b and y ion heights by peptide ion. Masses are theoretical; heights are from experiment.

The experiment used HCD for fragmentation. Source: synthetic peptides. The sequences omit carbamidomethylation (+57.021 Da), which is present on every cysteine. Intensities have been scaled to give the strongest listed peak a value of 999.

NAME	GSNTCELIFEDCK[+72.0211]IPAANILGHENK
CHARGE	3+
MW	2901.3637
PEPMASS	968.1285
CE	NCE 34
"Product m/z","abundance","annotation"
"147.113","207","y1"
"261.156","80","y2"
"360.151","58","b4"
"527.257","69","y4"
"582.312","66","y11++"
"584.279","300","y5"
"697.363","236","y6"
"924.490","90","y8"
"995.527","155","y9"
"1163.617","999","y11"
"1276.701","103","y12"

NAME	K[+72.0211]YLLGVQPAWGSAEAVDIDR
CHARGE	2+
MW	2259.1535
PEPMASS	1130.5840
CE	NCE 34
"Product m/z","abundance","annotation"
"175.119","274","y1"
"290.146","64","y2"
"364.187","455","b2"
"403.230","360","y3"
"477.271","616","b3"
"518.257","109","y4"
"590.355","32","b4"
"617.325","59","y5"
"647.376","43","b5"
"688.362","150","y6"
"693.836","17","y13++"
"746.445","36","b6"
"817.405","40","y7"
"888.442","56","y8"
"975.474","62","y9"
"1032.496","261","y10"
"1218.575","147","y11"
"1289.612","67","y12"
"1386.665","999","y13"
"1514.723","152","y14"
"1613.792","55","y15"
"1670.813","266","y16"
"1783.897","82","y17"
"1896.981","17","y18"

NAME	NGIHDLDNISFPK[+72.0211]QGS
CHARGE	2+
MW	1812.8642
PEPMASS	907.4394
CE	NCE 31
"Product m/z","abundance","annotation"
"106.050","56","y1"
"172.072","20","b2"
"285.156","27","b3"
"291.130","138","y3"
"422.215","125","b4"
"491.246","118","y4"
"496.743","7","b9++"
"537.242","123","b5"
"582.780","3","y10++"
"588.299","999","y5"
"613.794","27","b11++"
"639.322","2","y11++"
"650.326","116","b6"
"735.367","111","y6"
"765.353","143","b7"
"765.365","143","y13++"
"826.407","6","b14++"
"850.418","20","y15++"
"879.396","283","b8"
"992.480","363","b9"
"1049.526","28","y9"
"1079.512","150","b10"
"1164.553","22","y10"
"1226.580","205","b11"
"1323.633","39","b12"
"1523.749","38","b13"
"1642.807","4","y14"

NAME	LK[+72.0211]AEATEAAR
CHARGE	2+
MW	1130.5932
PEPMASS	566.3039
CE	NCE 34
"Product m/z","abundance","annotation"
"175.119","93","y1"
"246.156","11","y2"
"314.207","189","b2"
"317.193","46","y3"
"385.245","57","b3"
"443.729","11","b8++"
"446.236","24","y4"
"509.762","35","y9++"
"547.283","82","y5"
"618.321","169","y6"
"747.363","270","y7"
"818.400","999","y8"
"886.452","18","b8"
"1018.516","87","y9"

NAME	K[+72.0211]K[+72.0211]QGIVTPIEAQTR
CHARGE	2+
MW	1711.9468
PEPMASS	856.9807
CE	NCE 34
"Product m/z","abundance","annotation"
"175.119","273","y1"
"276.167","31","y2"
"401.239","663","b2"
"404.225","46","y3"
"407.725","12","y7++"
"475.262","239","y4"
"529.298","252","b3"
"586.320","177","b4"
"604.305","85","y5"
"655.372","11","b11++"
"699.404","93","b5"
"717.389","20","y6"
"798.472","18","b6"
"814.442","822","y7"
"899.520","11","b7"
"915.489","677","y8"
"1014.558","999","y9"
"1127.642","206","y10"
"1184.663","915","y11"
"1312.722","933","y12"
"1512.838","62","y13"

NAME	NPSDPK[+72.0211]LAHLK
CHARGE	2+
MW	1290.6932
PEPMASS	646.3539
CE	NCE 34
"Product m/z","abundance","annotation"
"147.113","126","y1"
"212.103","279","b2"
"260.197","139","y2"
"299.135","42","b3"
"397.256","217","y3"
"414.162","110","b4"
"439.777","436","y7++"
"468.293","223","y4"
"497.290","40","y8++"
"511.215","15","b5"
"516.759","13","b9++"
"540.806","33","y9++"
"581.377","149","y5"
"589.332","256","y10++"
"781.493","95","y6"
"878.546","999","y7"
"895.452","25","b8"
"993.573","288","y8"
"1080.605","318","y9"
"1145.595","13","b10"
"1177.658","32","y10"

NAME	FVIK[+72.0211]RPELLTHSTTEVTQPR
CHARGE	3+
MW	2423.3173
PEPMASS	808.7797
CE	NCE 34
"Product m/z","abundance","annotation"
"175.119","154","y1"
"247.144","188","b2"
"272.172","122","y2"
"400.230","49","y3"
"471.774","28","b7++"
"501.278","135","y4"
"528.316","47","b8++"
"560.344","23","b4"
"578.291","156","y10++"
"600.346","214","y5"
"628.815","42","y11++"
"685.357","23","y12++"
"703.911","116","b11++"
"716.445","93","b5"
"729.389","198","y6"
"741.899","22","y13++"
"747.427","107","b12++"
"830.437","367","y7"
"854.947","32","y15++"
"912.996","32","b15++"
"931.484","597","y8"
"932.997","28","y16++"
"942.541","170","b7"
"1018.516","999","y9"
"1033.055","81","y17++"
"1055.625","181","b8"
"1089.598","202","y18++"
"1139.132","28","y19++"
"1155.575","231","y10"
"1168.709","262","b9"
"1256.623","122","y11"
"1269.757","505","b10"
"1406.815","28","b11"

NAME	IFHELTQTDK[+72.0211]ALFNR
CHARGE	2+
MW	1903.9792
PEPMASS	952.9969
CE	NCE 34
"Product m/z","abundance","annotation"
"175.119","999","y1"
"289.162","197","y2"
"398.219","696","b3"
"436.230","164","y3"
"527.261","553","b4"
"620.352","128","y5"
"640.345","182","b5"
"820.468","479","y6"
"822.921","327","y13++"
"935.495","268","y7"
"1036.542","309","y8"
"1164.601","307","y9"
"1265.648","825","y10"
"1378.733","715","y11"
"1507.775","546","y12"

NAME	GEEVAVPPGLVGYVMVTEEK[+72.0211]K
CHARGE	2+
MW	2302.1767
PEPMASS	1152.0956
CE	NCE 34
"Product m/z","abundance","annotation"
"147.113","98","y1"
"187.071","350","b2"
"316.114","524","b3"
"347.229","270","y2"
"415.182","262","b4"
"476.271","93","y3"
"486.219","545","b5"
"585.288","108","b6"
"605.314","65","y4"
"706.362","173","y5"
"805.430","93","y6"
"811.429","62","y14++"
"859.955","990","y15++"
"936.471","246","y7"
"1035.539","158","y8"
"1198.602","60","y9"
"1255.624","278","y10"
"1354.692","122","y11"
"1524.798","129","y13"
"1621.851","130","y14"
"1718.903","999","y15"

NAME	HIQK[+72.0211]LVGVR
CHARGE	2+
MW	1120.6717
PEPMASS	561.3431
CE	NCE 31
"Product m/z","abundance","annotation"
"175.119","415","y1"
"251.150","590","b2"
"274.187","20","y2"
"331.209","176","y3"
"346.708","6","b5++"
"379.209","43","b3"
"424.753","11","b7++"
"430.277","65","y4"
"436.272","32","y7++"
"474.287","106","b8++"
"492.814","21","y8++"
"543.361","119","y5"
"579.325","74","b4"
"692.409","34","b5"
"743.477","204","y6"
"791.477","60","b6"
"848.499","25","b7"
"871.536","999","y7"
"947.567","51","b8"
"984.620","384","y8"

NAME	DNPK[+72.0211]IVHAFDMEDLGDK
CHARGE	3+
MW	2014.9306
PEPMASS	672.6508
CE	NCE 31
"Product m/z","abundance","annotation"
"147.113","999","y1"
"230.077","387","b2"
"262.140","102","y2"
"319.161","88","y3"
"327.130","74","b3"
"370.203","7","b6++"
"432.245","278","y4"
"527.246","17","b4"
"535.229","25","y9++"
"547.272","112","y5"
"570.747","25","y10++"
"605.299","153","b10++"
"639.277","74","y11++"
"676.315","224","y6"
"688.811","93","y12++"
"735.340","19","b12++"
"739.398","31","b6"
"745.353","107","y13++"
"807.355","68","y7"
"845.411","61","y14++"
"893.938","496","y15++"
"922.382","235","y8"
"935.420","30","b16++"
"950.959","128","y16++"
"1069.451","152","y9"
"1140.488","164","y10"
"1277.547","188","y11"
"1489.699","56","y13"

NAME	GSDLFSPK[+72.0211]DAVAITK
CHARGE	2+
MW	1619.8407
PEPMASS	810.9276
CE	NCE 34
"Product m/z","abundance","annotation"
"145.061","208","b2"
"147.113","980","y1"
"248.160","465","y2"
"260.088","999","b3"
"373.172","557","b4"
"432.282","550","y4"
"507.795","472","y9++"
"602.387","286","y6"
"1014.583","804","y9"
"1101.615","610","y10"